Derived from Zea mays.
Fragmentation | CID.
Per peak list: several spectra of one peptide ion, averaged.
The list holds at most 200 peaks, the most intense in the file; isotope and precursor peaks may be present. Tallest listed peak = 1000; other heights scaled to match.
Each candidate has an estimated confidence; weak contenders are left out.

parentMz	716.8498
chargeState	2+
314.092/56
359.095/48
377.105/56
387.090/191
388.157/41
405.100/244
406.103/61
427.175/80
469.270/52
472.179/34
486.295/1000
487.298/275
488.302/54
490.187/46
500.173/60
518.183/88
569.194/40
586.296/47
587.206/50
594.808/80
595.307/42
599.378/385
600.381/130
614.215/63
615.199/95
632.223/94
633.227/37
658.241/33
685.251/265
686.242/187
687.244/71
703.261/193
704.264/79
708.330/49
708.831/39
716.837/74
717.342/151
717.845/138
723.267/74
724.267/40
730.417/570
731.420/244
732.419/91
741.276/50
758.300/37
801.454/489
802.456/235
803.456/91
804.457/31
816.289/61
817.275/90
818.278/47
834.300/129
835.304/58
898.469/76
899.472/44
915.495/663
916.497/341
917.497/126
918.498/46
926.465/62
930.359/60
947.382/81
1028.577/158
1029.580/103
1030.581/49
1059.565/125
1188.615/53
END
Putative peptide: EDC(cam)LNAMIPTIR
Certainty: 99%
Modifications: carbamidomethylation on C3; Cleavages seen: 7 of 11
Peak identities: 486.295 y4, 599.378 y5, 730.417 y6, 801.454 y7, 915.495 y8, 1028.577 y9, 1188.615 y10, 594.808 y10++, 405.100 b3, 518.183 b4, 632.223 b5, 703.261 b6, 834.300 b7, 947.382 b8, 469.270 y4-NH3, 898.469 y8-NH3, 586.296 y10-NH3++, 387.090 b3-H2O, 500.173 b4-H2O, 614.215 b5-H2O, 615.199 b5-NH3, 685.251 b6-H2O, 816.289 b7-H2O, 817.275 b7-NH3, 930.359 b8-NH3, 377.105 a3, 490.187 a4, 708.330 p-NH3++, 716.837 p++, 388.157 internal C(cam)LN, 406.103 b3 iso1, 487.298 y4 iso1, 488.302 y4 iso2, 595.307 y10++ iso1, 600.381 y5 iso1, 633.227 b5 iso1, 686.242 b6-H2O iso1, 687.244 b6-H2O iso2, 704.264 b6 iso1, 708.831 p-NH3++ iso1, 731.420 y6 iso1, 732.419 y6 iso2, 802.456 y7 iso1, 803.456 y7 iso2, 804.457 y7 iso3, 818.278 b7-NH3 iso1, 835.304 b7 iso1, 899.472 y8-NH3 iso1, 916.497 y8 iso1, 917.497 y8 iso2, 918.498 y8 iso3, 1029.580 y9 iso1, 1030.581 y9 iso2